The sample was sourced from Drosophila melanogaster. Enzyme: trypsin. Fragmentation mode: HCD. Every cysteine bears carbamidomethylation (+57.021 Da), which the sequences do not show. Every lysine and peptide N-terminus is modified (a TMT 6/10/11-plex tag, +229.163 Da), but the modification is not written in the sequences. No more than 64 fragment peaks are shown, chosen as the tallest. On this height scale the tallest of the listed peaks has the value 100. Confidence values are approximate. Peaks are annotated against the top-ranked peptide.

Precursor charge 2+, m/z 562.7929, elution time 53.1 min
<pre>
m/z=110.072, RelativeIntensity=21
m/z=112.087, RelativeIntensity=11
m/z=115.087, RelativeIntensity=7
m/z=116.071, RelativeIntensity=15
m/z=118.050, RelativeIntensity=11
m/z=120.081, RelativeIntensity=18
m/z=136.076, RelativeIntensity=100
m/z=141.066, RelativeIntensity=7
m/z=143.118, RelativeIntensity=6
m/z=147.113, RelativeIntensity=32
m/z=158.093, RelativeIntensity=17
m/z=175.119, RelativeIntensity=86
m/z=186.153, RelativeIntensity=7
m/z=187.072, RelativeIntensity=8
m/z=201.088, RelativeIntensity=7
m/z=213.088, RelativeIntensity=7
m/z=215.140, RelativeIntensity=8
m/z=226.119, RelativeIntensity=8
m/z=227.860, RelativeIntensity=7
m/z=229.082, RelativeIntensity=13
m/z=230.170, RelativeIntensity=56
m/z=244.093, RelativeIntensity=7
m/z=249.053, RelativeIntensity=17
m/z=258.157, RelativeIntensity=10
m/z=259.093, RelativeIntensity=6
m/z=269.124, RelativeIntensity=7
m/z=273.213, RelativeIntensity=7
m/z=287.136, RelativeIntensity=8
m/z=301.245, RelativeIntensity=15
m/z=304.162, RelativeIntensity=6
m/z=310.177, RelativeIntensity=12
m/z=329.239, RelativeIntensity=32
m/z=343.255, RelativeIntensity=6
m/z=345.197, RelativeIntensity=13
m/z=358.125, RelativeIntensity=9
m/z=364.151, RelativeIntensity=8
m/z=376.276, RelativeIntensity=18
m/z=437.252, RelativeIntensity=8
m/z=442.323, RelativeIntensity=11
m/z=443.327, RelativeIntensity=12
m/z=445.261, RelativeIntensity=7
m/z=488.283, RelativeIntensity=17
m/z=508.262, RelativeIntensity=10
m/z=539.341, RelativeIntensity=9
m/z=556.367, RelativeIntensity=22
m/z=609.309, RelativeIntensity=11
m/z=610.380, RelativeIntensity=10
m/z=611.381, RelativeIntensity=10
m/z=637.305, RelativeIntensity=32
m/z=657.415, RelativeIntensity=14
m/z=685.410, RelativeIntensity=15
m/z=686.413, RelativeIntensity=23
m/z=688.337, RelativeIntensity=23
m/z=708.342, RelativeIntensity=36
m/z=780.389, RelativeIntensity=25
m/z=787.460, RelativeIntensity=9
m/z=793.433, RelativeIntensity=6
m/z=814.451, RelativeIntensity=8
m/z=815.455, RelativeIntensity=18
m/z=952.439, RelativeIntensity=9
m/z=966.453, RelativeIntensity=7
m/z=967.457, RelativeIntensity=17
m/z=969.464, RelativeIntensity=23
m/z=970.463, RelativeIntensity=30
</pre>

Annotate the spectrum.
175.119 is y1 +R, 304.162 is y2 +E, 488.283 is y4 +AI, 780.389 is y6 +YE, 345.197 is b1 +D, 508.262 is b2 +Y, 637.305 is b3 +E, 708.342 is b4 +A, 158.093 is y1-NH3, 287.136 is y2-NH3, 609.309 is a3, 364.151 is internal YEA, 112.087 is Imm-R-NH3, 136.076 is Imm-Y, 230.170 is cleaved tag

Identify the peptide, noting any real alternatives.
#1 DYEAIER, probability 99%

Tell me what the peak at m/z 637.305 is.
The ion b3 accounts for m/z 637.305: the first 3 residues (DYE), charge 1+.